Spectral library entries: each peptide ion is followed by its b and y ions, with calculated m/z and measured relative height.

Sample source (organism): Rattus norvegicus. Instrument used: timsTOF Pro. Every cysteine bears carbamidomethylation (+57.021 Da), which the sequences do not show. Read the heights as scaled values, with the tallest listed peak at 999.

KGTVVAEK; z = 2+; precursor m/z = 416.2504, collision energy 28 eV
276.155;345 = y2
347.193;183 = y3
386.240;325 = b4
446.261;894 = y4
485.308;264 = b5
545.329;329 = y5
556.345;503 = b6
646.377;296 = y6
685.388;292 = b7
703.398;999 = y7

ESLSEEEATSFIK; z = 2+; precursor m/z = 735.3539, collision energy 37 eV
330.166;646 = b3
494.297;437 = y4
595.345;453 = y5
666.382;428 = y6
795.425;999 = y7
924.467;965 = y8
1053.510;243 = y9
1140.542;462 = y10

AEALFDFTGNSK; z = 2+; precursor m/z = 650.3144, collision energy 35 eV
272.124;506 = b3
348.188;454 = y3
385.208;616 = b4
405.209;999 = y4
506.257;266 = y5
768.352;285 = y7
915.421;311 = y8
1028.505;435 = y9
1099.542;480 = y10
1228.584;149 = y11

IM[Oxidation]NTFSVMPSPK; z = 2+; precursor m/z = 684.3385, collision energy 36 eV
261.127;797 = b2
331.198;716 = y3
428.250;999 = y4
476.217;904 = b4
559.291;688 = y5
623.286;864 = b5
745.391;729 = y7
892.460;310 = y8
993.507;472 = y9
1107.550;243 = y10
1254.586;297 = y11

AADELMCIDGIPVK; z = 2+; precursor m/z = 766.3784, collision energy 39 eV
343.234;959 = y3
387.151;120 = b4
500.235;879 = b5
513.340;333 = y5
628.366;706 = y6
631.276;999 = b6
741.451;719 = y7
791.306;626 = b7
901.481;453 = y8
1032.522;666 = y9
1145.606;306 = y10

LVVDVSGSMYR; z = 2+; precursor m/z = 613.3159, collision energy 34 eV
213.160;697 = b2
338.182;510 = y2
427.255;446 = b4
469.223;927 = y3
526.324;273 = b5
556.255;510 = y4
613.276;776 = y5
700.308;446 = y6
799.377;769 = y7
914.404;453 = y8
1013.472;999 = y9
1112.541;180 = y10

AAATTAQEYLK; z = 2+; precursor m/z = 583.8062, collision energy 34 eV
214.119;139 = b3
260.197;121 = y2
315.166;117 = b4
416.214;160 = b5
423.260;321 = y3
487.251;58 = b6
552.303;320 = y4
615.310;125 = b7
680.361;581 = y5
744.352;94 = b8
751.398;999 = y6
852.446;987 = y7
907.416;73 = b9
953.494;571 = y8
1020.500;60 = b10
1024.531;208 = y9
1095.568;45 = y10

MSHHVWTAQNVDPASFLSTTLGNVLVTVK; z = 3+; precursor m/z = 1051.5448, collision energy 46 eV
347.229;746 = y3
446.297;632 = y4
592.266;700 = b5
658.450;586 = y6
778.345;735 = b6
829.514;999 = y8
831.378;632 = b15++
874.004;723 = y17++
904.912;333 = b16++
961.454;436 = b17++
1078.489;586 = b9
1144.694;321 = y11
1231.726;115 = y12

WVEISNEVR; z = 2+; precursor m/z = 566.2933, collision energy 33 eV
274.187;580 = y2
286.155;524 = b2
403.230;363 = y3
415.198;356 = b3
604.305;999 = y5
615.314;265 = b5
717.389;349 = y6
846.432;168 = y7
945.500;272 = y8

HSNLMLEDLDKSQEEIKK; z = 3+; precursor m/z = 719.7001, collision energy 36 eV
275.208;886 = y2
495.285;752 = y8++
583.266;422 = b5
646.377;669 = y5
696.350;679 = b6
731.375;288 = y12++
774.436;515 = y6
820.883;340 = b14++
861.468;679 = y7
885.404;546 = b15++
940.419;937 = b8
967.001;999 = y16++
989.563;185 = y8
1005.994;834 = b17++
1010.517;814 = y17++
1053.503;649 = b9
1332.701;639 = y11

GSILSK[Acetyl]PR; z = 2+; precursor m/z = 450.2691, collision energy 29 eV
258.145;109 = b3
272.172;122 = y2
371.229;224 = b4
442.277;107 = y3
529.309;999 = y4
642.393;668 = y5
842.509;60 = y7